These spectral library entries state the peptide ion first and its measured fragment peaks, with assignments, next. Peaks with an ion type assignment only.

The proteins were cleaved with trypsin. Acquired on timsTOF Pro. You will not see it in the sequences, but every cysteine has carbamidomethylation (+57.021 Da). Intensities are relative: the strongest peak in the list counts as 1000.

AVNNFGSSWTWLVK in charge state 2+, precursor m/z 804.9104
[1063.546,1000] [y9] [1438.708,690] [y12] [1006.527,250] [y8] [919.506,234] [y7] [545.338,216] [y4] [518.264,179] [a5] [546.263,159] [b5] [832.457,119] [y6] [246.176,89] [y2] [399.195,80] [b4]
[359.261,75] [y3] [285.153,68] [b3] [1210.608,63] [y10]
Match probability: 99%

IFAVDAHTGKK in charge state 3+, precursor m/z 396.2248
[926.501,1000] [y9] [756.393,752] [y7] [855.457,630] [y8] [641.371,486] [y6] [738.378,319] [y7-18] [570.330,309] [y5] [537.288,284] [y10^2] [428.238,185] [y8^2] [415.258,94] [y4-18] [623.353,86] [y6-18]
[378.700,71] [y7^2]
Match probability: 99%